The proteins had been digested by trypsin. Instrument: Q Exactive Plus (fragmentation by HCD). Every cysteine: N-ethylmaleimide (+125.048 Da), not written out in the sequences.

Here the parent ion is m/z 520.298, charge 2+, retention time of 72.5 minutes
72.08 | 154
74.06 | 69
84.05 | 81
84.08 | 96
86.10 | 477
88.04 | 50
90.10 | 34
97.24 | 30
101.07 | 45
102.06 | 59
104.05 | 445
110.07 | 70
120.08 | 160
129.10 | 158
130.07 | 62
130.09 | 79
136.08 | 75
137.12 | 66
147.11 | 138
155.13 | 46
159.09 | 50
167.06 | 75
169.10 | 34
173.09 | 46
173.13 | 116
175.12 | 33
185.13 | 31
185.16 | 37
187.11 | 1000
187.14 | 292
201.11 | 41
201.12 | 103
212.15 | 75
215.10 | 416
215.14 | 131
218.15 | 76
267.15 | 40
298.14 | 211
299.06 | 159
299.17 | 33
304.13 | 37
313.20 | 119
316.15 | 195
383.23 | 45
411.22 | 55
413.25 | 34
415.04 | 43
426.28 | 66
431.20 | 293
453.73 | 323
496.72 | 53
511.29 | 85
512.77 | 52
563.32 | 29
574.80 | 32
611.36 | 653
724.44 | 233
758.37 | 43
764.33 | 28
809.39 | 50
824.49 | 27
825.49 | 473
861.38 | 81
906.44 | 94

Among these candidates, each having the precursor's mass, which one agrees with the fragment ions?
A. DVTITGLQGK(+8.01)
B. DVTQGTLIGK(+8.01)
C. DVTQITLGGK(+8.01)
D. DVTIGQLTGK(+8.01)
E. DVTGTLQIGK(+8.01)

The answer is D. Looking at matched b and y ions, we get 8 for A, 7 for B, 7 for C, 10 for D and 7 for E.

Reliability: 99%
Assigned peaks:
m/z 72.08: immonium V
m/z 74.06: immonium T
m/z 84.05: immonium Q-17
m/z 86.10: immonium L/I
m/z 88.04: a1
m/z 101.07: immonium Q
m/z 137.12: y1-18
m/z 155.13: y1
m/z 173.13: int. VT-28
m/z 187.11: a2
m/z 187.14: int. TI-28
m/z 201.12: int. VT
m/z 212.15: y2
m/z 215.10: b2
m/z 215.14: int. TI
m/z 298.14: b3-18
m/z 299.17: int. IGQ
m/z 313.20: y3
m/z 316.15: b3
m/z 411.22: b4-18
m/z 413.25: y8^2+
m/z 426.28: y4
m/z 511.29: parent-18^2+
m/z 611.36: y6
m/z 724.44: y7
m/z 825.49: y8